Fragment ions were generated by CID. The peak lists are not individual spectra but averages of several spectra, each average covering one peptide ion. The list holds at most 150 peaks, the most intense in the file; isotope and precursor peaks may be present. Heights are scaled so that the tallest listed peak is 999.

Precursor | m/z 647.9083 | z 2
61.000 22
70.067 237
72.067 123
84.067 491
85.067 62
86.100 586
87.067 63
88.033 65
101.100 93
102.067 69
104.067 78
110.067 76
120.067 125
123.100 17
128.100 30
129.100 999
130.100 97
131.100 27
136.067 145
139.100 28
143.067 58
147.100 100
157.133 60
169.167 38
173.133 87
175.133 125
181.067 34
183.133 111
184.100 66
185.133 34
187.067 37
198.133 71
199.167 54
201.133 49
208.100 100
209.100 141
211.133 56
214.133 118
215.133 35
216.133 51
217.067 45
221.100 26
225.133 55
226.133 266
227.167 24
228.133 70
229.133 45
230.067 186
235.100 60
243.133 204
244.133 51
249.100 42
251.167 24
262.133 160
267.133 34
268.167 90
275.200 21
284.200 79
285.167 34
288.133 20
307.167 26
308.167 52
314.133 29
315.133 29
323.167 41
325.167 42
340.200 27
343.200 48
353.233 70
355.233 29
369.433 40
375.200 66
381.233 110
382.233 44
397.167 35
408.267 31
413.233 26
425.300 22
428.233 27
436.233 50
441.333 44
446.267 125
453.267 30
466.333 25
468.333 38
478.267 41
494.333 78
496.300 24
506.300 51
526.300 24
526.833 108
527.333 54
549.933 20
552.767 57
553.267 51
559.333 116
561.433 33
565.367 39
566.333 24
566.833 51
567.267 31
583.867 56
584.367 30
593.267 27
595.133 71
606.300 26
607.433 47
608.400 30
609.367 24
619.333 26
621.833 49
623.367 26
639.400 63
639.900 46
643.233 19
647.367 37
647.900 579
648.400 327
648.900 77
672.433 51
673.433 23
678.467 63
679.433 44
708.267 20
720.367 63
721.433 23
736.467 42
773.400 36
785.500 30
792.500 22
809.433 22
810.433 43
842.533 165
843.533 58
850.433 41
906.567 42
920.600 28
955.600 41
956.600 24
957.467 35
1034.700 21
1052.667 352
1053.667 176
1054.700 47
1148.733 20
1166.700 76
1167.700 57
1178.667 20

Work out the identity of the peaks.
262.133 = y2 +DK, 446.267 = y4 +AL, 559.333 = y5 +I, 672.433 = y6 +I, 785.500 = y7 +L, 842.533 = y8 +G, 955.600 = y9 +L, 1052.667 = y10 +P, 526.833 = y10++, 1166.700 = y11 +N, 583.867 = y11++, 243.133 = b2 +KN, 340.200 = b3 +P, 453.267 = b4 +L, 623.367 = b6 +GL, 736.467 = b7 +I, 920.600 = b9 +IA, 1148.733 = b11 +LD, 129.100 = y1-H2O, 244.133 = y2-H2O, 428.233 = y4-H2O, 225.133 = b2-H2O, 323.167 = b3-NH3, 436.233 = b4-NH3, 566.333 = b11-NH3++, 639.400 = precursor-NH3++, 647.900 = precursor++, 70.067 = P immonium, 527.333 = y10++ isotope, 584.367 = y11++ isotope, 639.900 = precursor-NH3++ isotope, 648.400 = precursor++ isotope, 648.900 = precursor++ 2nd isotope, 673.433 = y6 isotope, 843.533 = y8 isotope, 956.600 = y9 isotope, 1053.667 = y10 isotope, 1167.700 = y11 isotope

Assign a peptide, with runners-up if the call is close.
KNPLGLIIALDK [almost certain]

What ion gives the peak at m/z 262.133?
m/z 262.133 represents y2, namely the last 2 residues (DK), charge 1+.

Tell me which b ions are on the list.
b2, b3, b4, b6, b7, b9 and b11.